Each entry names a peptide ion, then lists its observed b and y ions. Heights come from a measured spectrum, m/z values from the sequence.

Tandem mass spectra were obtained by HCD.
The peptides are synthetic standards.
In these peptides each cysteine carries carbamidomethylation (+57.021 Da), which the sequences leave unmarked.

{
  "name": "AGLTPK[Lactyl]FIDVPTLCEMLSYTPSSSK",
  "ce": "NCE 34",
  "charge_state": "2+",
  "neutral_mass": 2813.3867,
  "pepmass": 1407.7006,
  "peak_mz": [242.150, 321.177, 343.198, 408.209, 505.262, 606.309, 769.373, 856.405, 969.489, 1100.529],
  "int": [16, 17, 19, 10, 100, 43, 14, 39, 13, 12],
  "label": ["b3", "y3", "b4", "y4", "y5", "y6", "y7", "y8", "y9", "y10"]
}

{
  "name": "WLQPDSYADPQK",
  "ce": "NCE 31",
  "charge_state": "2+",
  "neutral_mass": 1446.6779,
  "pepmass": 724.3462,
  "peak_mz": [147.113, 275.171, 300.171, 372.224, 428.229, 487.251, 558.288, 721.352, 808.384, 923.411, 961.441, 1020.463, 1076.468, 1148.522, 1261.606, 1301.580],
  "int": [29, 4, 62, 100, 15, 17, 17, 5, 18, 11, 1, 84, 1, 6, 3, 1],
  "label": ["y1", "y2", "b2", "y3", "b3", "y4", "y5", "y6", "y7", "y8", "b8", "y9", "b9", "y10", "y11", "b11"]
}

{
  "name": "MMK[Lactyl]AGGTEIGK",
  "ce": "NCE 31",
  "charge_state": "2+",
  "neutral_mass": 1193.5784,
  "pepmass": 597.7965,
  "peak_mz": [147.113, 204.134, 263.088, 296.135, 317.218, 366.698, 446.261, 463.204, 466.756, 496.233, 532.276, 547.309, 591.263, 604.330, 648.284, 661.352, 732.389, 932.505, 991.459, 1048.480, 1063.545],
  "int": [19, 29, 14, 1, 19, 1, 6, 47, 21, 1, 23, 3, 1, 8, 1, 65, 100, 57, 1, 1, 9],
  "label": ["y1", "y2", "b2", "b5++", "y3", "y8++", "y4", "b3", "y9++", "b9++", "y10++", "y5", "b5", "y6", "b6", "y7", "y8", "y9", "b9", "b10", "y10"]
}

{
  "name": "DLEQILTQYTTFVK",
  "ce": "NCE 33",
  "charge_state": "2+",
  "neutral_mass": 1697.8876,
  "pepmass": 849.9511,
  "peak_mz": [147.113, 229.118, 246.181, 358.161, 393.250, 486.219, 494.297, 595.345, 599.304, 758.408, 813.435, 886.467, 987.515, 1100.599, 1213.683, 1341.741],
  "int": [28, 100, 13, 46, 20, 45, 28, 16, 24, 33, 7, 29, 79, 86, 39, 13],
  "label": ["y1", "b2", "y2", "b3", "y3", "b4", "y4", "y5", "b5", "y6", "b7", "y7", "y8", "y9", "y10", "y11"]
}

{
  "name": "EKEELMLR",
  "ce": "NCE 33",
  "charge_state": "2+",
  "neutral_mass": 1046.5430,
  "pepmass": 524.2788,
  "peak_mz": [175.119, 258.145, 288.203, 387.187, 419.243, 459.758, 516.230, 532.328, 661.370, 760.355, 790.413, 918.508],
  "int": [20, 4, 13, 6, 25, 14, 1, 34, 44, 1, 100, 2],
  "label": ["y1", "b2", "y2", "b3", "y3", "y7++", "b4", "y4", "y5", "b6", "y6", "y7"]
}

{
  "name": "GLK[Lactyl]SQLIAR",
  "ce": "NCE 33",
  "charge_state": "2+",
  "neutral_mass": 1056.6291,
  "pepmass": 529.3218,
  "peak_mz": [171.113, 175.119, 246.156, 359.240, 371.229, 442.266, 444.269, 458.261, 472.324, 500.811, 600.383, 687.415, 699.404, 887.531],
  "int": [8, 17, 12, 10, 16, 2, 7, 1, 12, 1, 20, 100, 1, 45],
  "label": ["b2", "y1", "y2", "y3", "b3", "b8++", "y7++", "b4", "y4", "y8++", "y5", "y6", "b6", "y7"]
}

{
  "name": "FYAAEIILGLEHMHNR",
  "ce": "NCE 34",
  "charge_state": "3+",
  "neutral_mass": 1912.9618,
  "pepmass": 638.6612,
  "peak_mz": [175.119, 311.139, 382.176, 426.221, 453.213, 497.238, 553.780, 557.261, 610.322, 694.320, 695.340, 802.422, 823.363, 993.468, 1106.552, 1219.636, 1220.656],
  "int": [95, 69, 20, 21, 20, 21, 25, 23, 24, 44, 25, 27, 29, 100, 100, 35, 22],
  "label": ["y1", "b2", "b3", "y3", "b4", "y8++", "y9++", "y4", "y10++", "y5", "b6", "y14++", "y6", "y8", "y9", "y10", "b11"]
}